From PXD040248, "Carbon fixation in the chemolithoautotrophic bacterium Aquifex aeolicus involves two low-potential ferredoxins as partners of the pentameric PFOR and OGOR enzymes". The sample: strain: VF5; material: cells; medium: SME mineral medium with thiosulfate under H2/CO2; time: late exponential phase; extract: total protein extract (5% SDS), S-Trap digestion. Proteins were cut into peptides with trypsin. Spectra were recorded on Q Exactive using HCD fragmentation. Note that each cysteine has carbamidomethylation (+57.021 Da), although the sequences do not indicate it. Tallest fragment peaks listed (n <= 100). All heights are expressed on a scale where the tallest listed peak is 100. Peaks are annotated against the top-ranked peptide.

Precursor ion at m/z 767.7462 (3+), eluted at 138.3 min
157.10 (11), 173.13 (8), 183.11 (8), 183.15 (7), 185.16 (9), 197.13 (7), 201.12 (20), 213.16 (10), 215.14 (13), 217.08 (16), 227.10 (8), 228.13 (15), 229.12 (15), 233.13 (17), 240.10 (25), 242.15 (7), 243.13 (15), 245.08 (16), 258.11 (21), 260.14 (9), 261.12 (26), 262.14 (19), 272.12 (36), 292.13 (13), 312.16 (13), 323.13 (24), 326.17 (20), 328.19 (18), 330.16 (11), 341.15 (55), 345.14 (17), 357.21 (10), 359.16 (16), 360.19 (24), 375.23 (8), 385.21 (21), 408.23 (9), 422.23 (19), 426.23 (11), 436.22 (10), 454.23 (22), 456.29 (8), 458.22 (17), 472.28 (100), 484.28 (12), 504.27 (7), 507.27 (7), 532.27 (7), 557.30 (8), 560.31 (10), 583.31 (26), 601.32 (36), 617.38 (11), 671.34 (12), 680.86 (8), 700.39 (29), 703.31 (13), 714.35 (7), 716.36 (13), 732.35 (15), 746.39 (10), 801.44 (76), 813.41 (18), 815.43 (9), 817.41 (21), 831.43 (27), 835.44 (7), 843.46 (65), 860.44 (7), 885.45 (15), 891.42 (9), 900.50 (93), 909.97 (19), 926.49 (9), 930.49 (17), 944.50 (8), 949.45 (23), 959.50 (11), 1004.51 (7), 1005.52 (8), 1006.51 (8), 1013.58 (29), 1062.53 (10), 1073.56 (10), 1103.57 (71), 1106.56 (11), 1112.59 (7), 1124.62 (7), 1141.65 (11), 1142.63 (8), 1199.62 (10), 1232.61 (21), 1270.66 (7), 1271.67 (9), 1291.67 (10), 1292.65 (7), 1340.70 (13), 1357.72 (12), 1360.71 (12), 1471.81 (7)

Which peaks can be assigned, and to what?
* 240.10 = b2-H2O
* 258.11 = b2
* 262.14 = y2
* 312.16 = int LSE-H2O
* 326.17 = int VEP
* 330.16 = int LSE
* 341.15 = b3-H2O
* 345.14 = int SEQ
* 357.21 = y3-H2O
* 359.16 = b3
* 360.19 = int PYV
* 375.23 = y3
* 454.23 = b4-H2O
* 458.22 = int LSEQ
* 472.28 = y4
* 560.31 = int PYVLS
* 583.31 = y5-H2O
* 601.32 = y5
* 700.39 = y6
* 714.35 = b6-H2O
* 732.35 = b6
* 801.44 = y7
* 813.41 = b7-H2O
* 831.43 = b7
* 900.50 = y8
* 926.49 = b8-H2O
* 944.50 = b8
* 1013.58 = y9
* 1124.62 = y10-NH3
* 1141.65 = y10
* 1340.70 = y12-NH3
* 1357.72 = y12

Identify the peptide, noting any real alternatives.
EQTLPYVLSEQIVTVEPLDK 99%

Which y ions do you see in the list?
y2, y3, y4, y5, y6, y7, y8, y9, y10 and y12.

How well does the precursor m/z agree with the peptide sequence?
The deviation from the calculated m/z of 767.7457 is +0.7 ppm.